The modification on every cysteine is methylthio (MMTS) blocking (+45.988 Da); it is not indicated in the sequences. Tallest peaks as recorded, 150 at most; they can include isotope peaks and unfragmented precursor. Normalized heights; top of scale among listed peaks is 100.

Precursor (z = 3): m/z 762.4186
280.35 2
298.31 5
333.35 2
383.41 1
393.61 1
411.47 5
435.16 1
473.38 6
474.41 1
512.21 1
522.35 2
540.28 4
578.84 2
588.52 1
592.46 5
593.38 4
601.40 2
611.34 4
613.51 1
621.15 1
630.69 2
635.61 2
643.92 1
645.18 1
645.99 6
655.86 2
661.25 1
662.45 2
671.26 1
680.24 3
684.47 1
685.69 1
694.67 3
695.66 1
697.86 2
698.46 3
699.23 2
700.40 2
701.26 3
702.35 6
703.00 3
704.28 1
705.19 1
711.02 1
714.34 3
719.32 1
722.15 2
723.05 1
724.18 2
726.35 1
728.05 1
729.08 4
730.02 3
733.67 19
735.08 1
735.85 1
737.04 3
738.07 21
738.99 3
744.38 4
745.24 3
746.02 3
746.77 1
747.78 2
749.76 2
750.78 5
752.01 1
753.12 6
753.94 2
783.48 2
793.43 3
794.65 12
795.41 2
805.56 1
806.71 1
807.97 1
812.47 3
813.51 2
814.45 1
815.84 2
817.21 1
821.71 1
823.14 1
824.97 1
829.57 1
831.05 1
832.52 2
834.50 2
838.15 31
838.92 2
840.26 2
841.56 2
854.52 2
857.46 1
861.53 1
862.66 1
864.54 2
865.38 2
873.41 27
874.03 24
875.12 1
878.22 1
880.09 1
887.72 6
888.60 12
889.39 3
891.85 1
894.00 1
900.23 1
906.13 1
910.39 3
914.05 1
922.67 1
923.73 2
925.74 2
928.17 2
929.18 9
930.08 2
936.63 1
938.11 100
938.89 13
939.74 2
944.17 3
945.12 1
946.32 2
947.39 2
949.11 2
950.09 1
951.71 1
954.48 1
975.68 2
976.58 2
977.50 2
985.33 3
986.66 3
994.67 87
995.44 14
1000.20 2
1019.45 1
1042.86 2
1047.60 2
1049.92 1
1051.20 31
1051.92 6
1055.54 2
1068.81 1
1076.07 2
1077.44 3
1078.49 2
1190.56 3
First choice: SPILEASIALDEANFLKPTQK (99%)
Mass error: +1.1 ppm
Share of listed intensity explained: 54%
Bond coverage: 10 of 20
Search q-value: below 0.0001
Precursor neutral mass: 2284.234 Da
Order not fixed by the main ion series: A9-L10, D11-K17, P18-K21
Peak identities: 473.38 (y4) | 645.99 (y11 2+) | 738.07 (y13 2+ +AL) | 794.65 (y14 2+ +I) | 838.15 (y15 2+ +S) | 873.41 (y16 2+ +A) | 938.11 (y17 2+ +E) | 994.67 (y18 2+ +L) | 1051.20 (y19 2+ +I) | 733.67 (y20 3+ +P) | 298.31 (b3 +SPI) | 411.47 (b4 +L) | 540.28 (b5 +E) | 611.34 (b6 +A) | 698.46 (b7 +S) | 929.18 (y17-H2O 2+) | 474.41 (y4 iso1)

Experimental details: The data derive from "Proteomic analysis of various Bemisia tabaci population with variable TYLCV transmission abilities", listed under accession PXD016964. The sample is from Bemisia tabaci. The sample: material: whole adult insects; medium: cotton seedlings. Enzyme: trypsin. Acquisition instrument: LTQ Orbitrap Velos. The fragment scans are low resolution (about ±0.5 m/z).